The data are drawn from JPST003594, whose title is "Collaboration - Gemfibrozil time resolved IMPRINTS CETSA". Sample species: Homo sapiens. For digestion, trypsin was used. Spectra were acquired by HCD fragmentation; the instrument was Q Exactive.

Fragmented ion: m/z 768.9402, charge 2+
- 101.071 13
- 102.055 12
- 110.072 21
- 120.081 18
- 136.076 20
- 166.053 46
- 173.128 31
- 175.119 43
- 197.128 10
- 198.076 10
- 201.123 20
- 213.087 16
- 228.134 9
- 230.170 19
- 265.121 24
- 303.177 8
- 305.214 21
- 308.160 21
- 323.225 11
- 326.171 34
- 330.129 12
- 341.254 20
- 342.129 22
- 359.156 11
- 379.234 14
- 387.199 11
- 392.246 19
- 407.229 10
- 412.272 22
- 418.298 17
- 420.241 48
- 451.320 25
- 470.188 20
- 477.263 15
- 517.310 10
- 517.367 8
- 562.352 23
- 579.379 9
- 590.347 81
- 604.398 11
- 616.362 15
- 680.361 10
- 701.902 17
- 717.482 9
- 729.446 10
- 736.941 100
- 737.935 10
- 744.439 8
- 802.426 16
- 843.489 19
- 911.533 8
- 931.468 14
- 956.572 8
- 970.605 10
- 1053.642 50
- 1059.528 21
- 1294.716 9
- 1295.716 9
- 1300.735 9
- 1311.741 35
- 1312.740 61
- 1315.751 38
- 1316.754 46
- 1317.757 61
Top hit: (+304.21)-DM(+15.99)LINILTQR 90%
Modified residues: a TMTpro tag on the N-terminus and oxidation on M2
Elemental formula: C60[13C]7H118N16[15N]2O20S
Theoretical neutral mass: 1535.8666 Da
Share of listed intensity explained: 29%
Bond coverage: 7 of 9
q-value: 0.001
Protein: Annexin A10 (ANXA10, Q9UJ72)
Species: Homo sapiens
Neutral mass: 1535.866 Da
Identified fragments:
p-CH4SO++	736.941
y9-CH4SO+	1053.642
b1+	420.241
y1+	175.119
whole tag	305.214
a1+	392.246
b5-CH4SO+	843.489
b3-CH4SO+	616.362
Imm-Q	101.071
y3-NH3+	387.199
y8+	970.605
y4+	517.310
b4-CH4SO+	729.446
b3+	680.361
y6+	744.439
y2+	303.177
b6-CH4SO+	956.572